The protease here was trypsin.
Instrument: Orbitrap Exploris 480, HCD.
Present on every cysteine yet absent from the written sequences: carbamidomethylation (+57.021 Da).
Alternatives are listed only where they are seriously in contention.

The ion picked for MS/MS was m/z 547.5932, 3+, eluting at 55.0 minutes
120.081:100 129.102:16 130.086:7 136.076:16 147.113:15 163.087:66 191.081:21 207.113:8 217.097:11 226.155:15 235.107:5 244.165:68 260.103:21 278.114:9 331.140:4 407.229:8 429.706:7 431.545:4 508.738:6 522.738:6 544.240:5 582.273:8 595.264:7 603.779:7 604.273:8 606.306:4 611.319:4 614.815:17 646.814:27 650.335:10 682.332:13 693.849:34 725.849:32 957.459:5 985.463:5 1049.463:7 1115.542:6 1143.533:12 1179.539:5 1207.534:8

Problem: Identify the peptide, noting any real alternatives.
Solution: (+43.01)-FSAPRHGSM(+15.99)GFYPK (0.85)

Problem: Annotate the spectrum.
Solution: 120.08 [immonium F], 129.10 [y1-18], 130.09 [y1-17], 136.08 [immonium Y], 147.11 [y1], 163.09 [a1], 191.08 [b1], 226.16 [y2-18], 244.17 [y2], 260.10 [b2-18], 278.11 [b2], 331.14 [b3-18], 407.23 [y3], 431.55 [y11(3+)], 544.24 [b10(2+)], 611.32 [y5], 614.82 [y11-64(2+)], 646.81 [y11(2+)], 650.34 [y12-64(2+)], 682.33 [y12(2+)], 693.85 [y13-64(2+)], 725.85 [y13(2+)]